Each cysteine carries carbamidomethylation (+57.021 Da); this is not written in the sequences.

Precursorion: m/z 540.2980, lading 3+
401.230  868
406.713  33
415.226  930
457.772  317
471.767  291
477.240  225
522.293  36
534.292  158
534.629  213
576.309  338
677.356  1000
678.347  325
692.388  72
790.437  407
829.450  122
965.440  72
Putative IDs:
* KRPFYHLTVTNSR | good, 90%
Mods: none; Theoretical neutral mass: 1617.8740 Da; Mass error: -1.1 ppm; Share of listed intensity explained: 87%; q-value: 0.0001; From protein: Small ribosomal subunit protein bS16 (rpsP, Q88MV6); Position in protein: 13-25; Observed mass: 1617.872 Da; Order not shown by the fragments: K1-Y5, T10-R13
Annotation: int RPF = 401.230, b6-NH3++ = 406.713, b6++ = 415.226, b7++ = 471.767, y4+ = 477.240, b8++ = 522.293, prec-H2O+++ = 534.292, prec-NH3+++ = 534.629, y5+ = 576.309, y6+ = 677.356, b5+ = 692.388, y7+ = 790.437, b6+ = 829.450

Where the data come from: The biological source of the sample is Pseudomonas putida KT2440. The sample: strain: PaW85 (KT2440 isogenic); material: whole cells; genotype: truA deletion; medium: M9 glucose + casamino acids; time: mid-log phase. Digested with trypsin. The spectra were recorded on LTQ Orbitrap XL.